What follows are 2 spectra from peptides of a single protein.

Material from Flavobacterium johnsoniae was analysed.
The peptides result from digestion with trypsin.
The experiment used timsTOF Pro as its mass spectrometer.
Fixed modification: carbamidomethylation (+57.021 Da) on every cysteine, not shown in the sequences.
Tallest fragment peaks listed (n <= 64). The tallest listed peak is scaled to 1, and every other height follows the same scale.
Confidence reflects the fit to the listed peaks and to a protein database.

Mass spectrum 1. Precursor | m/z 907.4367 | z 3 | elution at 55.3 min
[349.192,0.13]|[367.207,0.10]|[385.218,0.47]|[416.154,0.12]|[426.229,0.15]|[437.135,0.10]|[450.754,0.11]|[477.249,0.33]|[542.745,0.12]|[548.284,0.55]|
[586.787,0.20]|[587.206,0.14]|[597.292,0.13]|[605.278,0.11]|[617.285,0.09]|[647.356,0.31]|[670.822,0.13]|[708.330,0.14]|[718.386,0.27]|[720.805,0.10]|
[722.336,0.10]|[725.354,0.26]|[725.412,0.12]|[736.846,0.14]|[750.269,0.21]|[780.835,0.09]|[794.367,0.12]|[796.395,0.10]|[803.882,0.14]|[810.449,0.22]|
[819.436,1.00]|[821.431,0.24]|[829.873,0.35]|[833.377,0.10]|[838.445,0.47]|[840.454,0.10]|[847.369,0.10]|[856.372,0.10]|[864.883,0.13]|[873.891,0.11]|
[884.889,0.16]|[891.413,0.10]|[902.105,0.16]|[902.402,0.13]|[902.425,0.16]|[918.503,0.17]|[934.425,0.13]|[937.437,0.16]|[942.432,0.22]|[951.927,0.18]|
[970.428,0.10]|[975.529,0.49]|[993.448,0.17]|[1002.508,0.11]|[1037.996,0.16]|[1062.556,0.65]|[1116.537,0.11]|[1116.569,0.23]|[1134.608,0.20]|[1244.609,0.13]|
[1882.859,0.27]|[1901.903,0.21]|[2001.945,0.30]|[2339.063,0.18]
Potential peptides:
1. KQQPDQIYNGANDDASGVTAVAQMAK (prob. 99%)
Peak annotations: y3 at 349.192; b3-H2O at 367.207; b3 at 385.218; y9-H2O^2+ at 450.754; y4 at 477.249; y5 at 548.284; b10^2+ at 586.787; b5 at 597.292; y6 at 647.356; b12-NH3^2+ at 670.822; b6-NH3 at 708.330; y7 at 718.386; b6 at 725.354; b13^2+ at 736.846; b14^2+ at 794.367; a7 at 810.449; y8 at 819.436; b7-NH3 at 821.431; b15^2+ at 829.873; b7 at 838.445; b16-NH3^2+ at 864.883; y9 at 918.503; b18-H2O^2+ at 942.432; y10 at 975.529; b19-NH3^2+ at 993.448; y11 at 1062.556; y12-NH3 at 1116.569; y19 at 1882.859

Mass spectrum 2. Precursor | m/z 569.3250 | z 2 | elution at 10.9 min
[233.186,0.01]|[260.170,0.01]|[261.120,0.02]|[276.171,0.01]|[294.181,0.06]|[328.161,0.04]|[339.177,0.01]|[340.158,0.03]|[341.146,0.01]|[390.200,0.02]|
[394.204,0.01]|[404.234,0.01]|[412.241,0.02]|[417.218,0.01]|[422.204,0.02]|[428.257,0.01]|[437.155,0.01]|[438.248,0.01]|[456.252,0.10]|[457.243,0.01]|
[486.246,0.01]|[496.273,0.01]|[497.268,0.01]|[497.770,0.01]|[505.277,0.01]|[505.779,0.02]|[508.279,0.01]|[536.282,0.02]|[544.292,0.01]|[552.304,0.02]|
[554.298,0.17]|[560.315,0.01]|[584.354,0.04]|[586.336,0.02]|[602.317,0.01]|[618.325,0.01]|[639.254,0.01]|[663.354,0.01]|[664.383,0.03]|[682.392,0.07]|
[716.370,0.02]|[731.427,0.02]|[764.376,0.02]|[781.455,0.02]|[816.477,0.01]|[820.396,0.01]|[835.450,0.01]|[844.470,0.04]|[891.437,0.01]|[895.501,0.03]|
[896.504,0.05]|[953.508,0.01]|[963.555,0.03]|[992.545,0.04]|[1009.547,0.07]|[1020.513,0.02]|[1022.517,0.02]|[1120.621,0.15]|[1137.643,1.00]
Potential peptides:
1. KNNVKPYFK (prob. 99%)
Peak annotations: y2-H2O at 276.171; y2 at 294.181; int NNV at 328.161; b3-H2O at 339.177; b3-NH3 at 340.158; b4-H2O at 438.248; b4 at 456.252; y3 at 457.243; b8^2+ at 496.273; y8^2+ at 505.277; y4 at 554.298; prec-H2O^2+ at 560.315; b5 at 584.354; b6-NH3 at 664.383; y5 at 682.392; y6 at 781.455; a7 at 816.477; b7 at 844.470; y7 at 895.501; y8 at 1009.547; prec at 1137.643

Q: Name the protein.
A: Peptidase family M28 (SAMN05444388_103440, A0A1M5LFZ9).

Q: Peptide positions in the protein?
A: KNNVKPYFK (80-88), KQQPDQIYNGANDDASGVTAVAQMAK (134-159).

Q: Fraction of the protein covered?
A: Coverage: 35 of 325 residues, 11%.